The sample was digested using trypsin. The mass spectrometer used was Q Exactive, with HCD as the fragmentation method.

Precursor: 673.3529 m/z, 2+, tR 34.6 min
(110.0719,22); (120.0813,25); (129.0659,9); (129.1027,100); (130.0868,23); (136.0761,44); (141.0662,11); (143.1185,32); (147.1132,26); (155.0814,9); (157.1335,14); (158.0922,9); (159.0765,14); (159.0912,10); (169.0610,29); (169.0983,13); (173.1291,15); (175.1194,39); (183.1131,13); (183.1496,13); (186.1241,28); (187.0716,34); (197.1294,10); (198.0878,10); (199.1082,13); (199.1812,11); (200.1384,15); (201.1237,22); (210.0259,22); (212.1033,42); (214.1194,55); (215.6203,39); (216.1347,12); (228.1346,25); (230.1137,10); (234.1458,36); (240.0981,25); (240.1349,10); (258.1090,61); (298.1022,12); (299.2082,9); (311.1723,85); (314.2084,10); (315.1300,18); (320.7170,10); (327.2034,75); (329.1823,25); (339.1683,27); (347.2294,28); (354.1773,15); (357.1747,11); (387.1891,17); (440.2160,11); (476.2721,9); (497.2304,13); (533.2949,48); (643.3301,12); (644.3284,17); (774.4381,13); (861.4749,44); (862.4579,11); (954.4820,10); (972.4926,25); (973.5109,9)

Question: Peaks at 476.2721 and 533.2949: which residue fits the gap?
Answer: Gap: 57.0228 | Match: glycine (G) | Residue mass: 57.0215

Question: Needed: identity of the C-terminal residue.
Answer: Residue: lysine (K).

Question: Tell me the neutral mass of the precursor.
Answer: The m/z less the proton mass (1.00728), all multiplied by 2, is 1344.691 Da.

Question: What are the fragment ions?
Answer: 129.1027 y1-H2O, 130.0868 y1-NH3, 147.1132 y1, 159.0765 a2, 169.0610 b2-H2O, 187.0716 b2, 216.1347 y2-H2O, 228.1346 GAV internal, 230.1137 a3, 234.1458 y2, 240.0981 b3-H2O, 258.1090 b3, 315.1300 QGE internal, 329.1823 a4, 339.1683 b4-H2O, 347.2294 y3, 357.1747 b4, 387.1891 GELS internal, 476.2721 y4, 533.2949 y5, 644.3284 y6-NH3, 774.4381 y7, 861.4749 y8

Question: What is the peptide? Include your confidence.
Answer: {"EGAVQSIQGELSK": "almost certain, 99%"}

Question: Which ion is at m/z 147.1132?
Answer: m/z 147.1132 is identified as y1, representing the last residue (K), charge 1+.